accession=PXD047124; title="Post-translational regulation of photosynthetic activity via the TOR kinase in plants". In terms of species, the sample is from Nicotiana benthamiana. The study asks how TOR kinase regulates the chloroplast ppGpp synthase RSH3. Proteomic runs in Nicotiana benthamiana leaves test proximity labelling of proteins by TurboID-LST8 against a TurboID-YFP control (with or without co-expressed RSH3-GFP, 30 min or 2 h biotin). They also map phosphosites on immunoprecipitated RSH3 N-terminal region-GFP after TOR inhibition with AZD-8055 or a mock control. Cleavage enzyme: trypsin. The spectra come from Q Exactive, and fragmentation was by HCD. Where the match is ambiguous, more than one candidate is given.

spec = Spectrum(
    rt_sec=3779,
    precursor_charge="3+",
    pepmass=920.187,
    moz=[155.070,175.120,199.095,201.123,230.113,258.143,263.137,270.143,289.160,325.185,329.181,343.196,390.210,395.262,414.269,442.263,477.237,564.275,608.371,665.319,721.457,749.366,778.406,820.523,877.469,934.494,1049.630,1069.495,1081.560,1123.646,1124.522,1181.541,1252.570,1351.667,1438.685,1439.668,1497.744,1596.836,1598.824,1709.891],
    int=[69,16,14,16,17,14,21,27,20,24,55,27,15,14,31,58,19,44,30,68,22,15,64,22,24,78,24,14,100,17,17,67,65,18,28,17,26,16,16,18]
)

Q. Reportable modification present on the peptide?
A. No.

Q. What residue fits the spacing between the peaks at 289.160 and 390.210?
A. A gap of 101.050 fits threonine (T), residue mass 101.048.

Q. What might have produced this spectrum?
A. IASAVPIIANVIVTDSIFGVLTSSTGGR, near certain, 99%

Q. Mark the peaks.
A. 1081.56: y11 | 934.49: y10 | 665.32: y7 | 778.41: y8 | 442.26: b5 | 329.18: int(ASAV) | 564.28: y6 | 414.27: a5 | 608.37: int(PIIANV) | 343.20: b4 | 1497.74: y15 | 1049.63: b11 | 325.19: b4-18 | 877.47: y9 | 289.16: y3 | 477.24: y5 | 1709.89: y17 | 230.11: int(ASA) | 1596.84: y16 | 175.12: y1 | 390.21: y4 | 258.14: int(SAV) | 395.26: int(PIIA)
Likely co-fragmented peptide: SISISVAGGGGGFGAAGGFGGR, charge 2, m/z 919.96; its peaks: 201.12: b2 | 749.37: y9 | 1124.52: y14 | 1181.54: y15 | 1252.57: y16 | 1438.69: y18